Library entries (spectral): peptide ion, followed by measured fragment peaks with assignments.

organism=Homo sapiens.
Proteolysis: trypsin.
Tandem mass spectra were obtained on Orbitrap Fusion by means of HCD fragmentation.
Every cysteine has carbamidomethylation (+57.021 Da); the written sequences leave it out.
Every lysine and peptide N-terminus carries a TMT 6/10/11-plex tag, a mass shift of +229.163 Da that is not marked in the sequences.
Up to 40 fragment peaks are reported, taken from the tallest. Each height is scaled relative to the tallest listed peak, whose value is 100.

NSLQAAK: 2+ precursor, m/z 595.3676
136.075 : 26; 173.149 : 7; 175.118 : 9; 175.155 : 7;
186.153 : 6; 188.159 : 11; 226.262 : 9; 230.169 : 100 <cleaved tag>;
248.180 : 26; 316.217 : 13 <a1>; 343.253 : 6; 344.212 : 39 <b1>;
376.275 : 33 <y1>; 403.247 : 11 <a2>; 431.243 : 22 <b2>; 447.312 : 19 <y2>;
479.280 : 7; 507.275 : 13; 516.329 : 7 <a3>; 518.348 : 23 <y3>;
524.301 : 12; 544.329 : 18 <b3>; 545.321 : 6; 586.857 : 14 <precursor-NH3²⁺>;
635.336 : 9; 644.391 : 6 <a4>; 646.410 : 17 <y4>; 672.386 : 28 <b4>;
743.425 : 17 <b5>; 759.492 : 9 <y5>; 814.462 : 11 <b6>; 832.473 : 7;
846.524 : 14 <y6>; 960.570 : 11; 961.539 : 6; 1015.572 : 10;
1017.583 : 7; 1030.589 : 6; 1031.594 : 27; 1032.601 : 52
Conf.: firm, 99%

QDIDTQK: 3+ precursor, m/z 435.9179
144.065 : 3; 157.125 : 6; 173.149 : 4; 189.087 : 4;
199.072 : 4; 201.124 : 4; 226.271 : 10; 230.169 : 46 <cleaved tag>;
243.665 : 4; 244.157 : 10 <y2-NH3²⁺>; 248.181 : 4; 264.153 : 9;
279.676 : 6; 313.243 : 3; 330.235 : 5 <a1>; 358.227 : 22 <b1>;
375.272 : 5; 376.274 : 86 <y1>; 401.272 : 4; 431.241 : 13;
443.281 : 8; 447.313 : 8; 456.232 : 3 <b2-NH3>; 460.258 : 4;
473.254 : 100 <b2>; 487.306 : 29 <y2-NH3>; 504.333 : 25 <y2>; 531.295 : 4;
544.327 : 6; 552.346 : 4; 558.345 : 4 <a3>; 571.368 : 3;
586.338 : 15 <b3>; 600.358 : 5; 605.380 : 11 <y3>; 659.357 : 5;
701.365 : 32 <b4>; 703.393 : 6; 720.400 : 3 <y4>; 774.384 : 5
Conf.: firm, 99%

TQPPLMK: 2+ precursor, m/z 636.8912
120.080 : 3; 173.149 : 5; 175.118 : 4; 183.149 : 4;
226.271 : 4; 230.169 : 37 <cleaved tag>; 248.180 : 14; 287.189 : 4;
303.222 : 8 <a1>; 331.216 : 17 <b1>; 376.275 : 10 <y1>; 431.281 : 6 <a2>;
436.782 : 29; 441.267 : 4 <b2-H2O>; 459.275 : 17 <b2>; 486.320 : 4;
504.286 : 3; 507.314 : 7 <y2>; 507.837 : 6; 543.335 : 5;
543.829 : 100; 579.367 : 5; 593.366 : 6; 620.401 : 3 <y3>;
622.881 : 5; 639.324 : 5; 660.386 : 3; 717.450 : 13 <y4>;
790.441 : 3; 814.504 : 27 <y5>; 925.542 : 4 <y6-NH3>; 928.525 : 4;
930.534 : 3; 931.538 : 5; 932.538 : 5; 1086.648 : 4;
1114.643 : 4; 1115.646 : 5; 1117.653 : 5; 1118.649 : 8
Conf.: firm, 99%